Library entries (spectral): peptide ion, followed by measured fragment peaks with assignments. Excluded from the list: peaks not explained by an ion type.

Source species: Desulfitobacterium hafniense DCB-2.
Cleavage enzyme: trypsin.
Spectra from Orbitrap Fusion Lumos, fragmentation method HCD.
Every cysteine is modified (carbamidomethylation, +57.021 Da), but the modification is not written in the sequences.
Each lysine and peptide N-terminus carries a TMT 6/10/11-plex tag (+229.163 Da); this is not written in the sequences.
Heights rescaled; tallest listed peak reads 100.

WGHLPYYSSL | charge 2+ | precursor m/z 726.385
110.07 11 Imm-H
136.08 19 Imm-Y
175.07 3 internal SS
219.14 8 y2
230.17 16 whole tag
233.13 45 internal PY-28
251.10 6 internal YS
261.13 24 internal PY
388.26 5 a1
416.25 7 b1
424.19 5 internal PYY
473.27 26 b2
492.27 4 b6^2
582.34 35 a3
610.33 100 b3
695.42 18 a4
723.42 49 b4
Estimated probability: 98%

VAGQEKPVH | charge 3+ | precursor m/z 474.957
102.06 4 Imm-E
110.07 52 Imm-H
156.08 100 y1
230.17 79 whole tag
255.15 7 y2
301.25 9 a1
329.24 17 b1
352.20 10 y3
400.28 15 b2
457.30 17 b3
487.31 6 internal EK
536.34 32 b6^2
536.84 43 b6^2 iso1
557.36 5 a4
584.86 4 b7^2
585.36 23 b4
634.40 3 b8^2
686.41 5 a5
714.40 14 b5
Estimated probability: 99%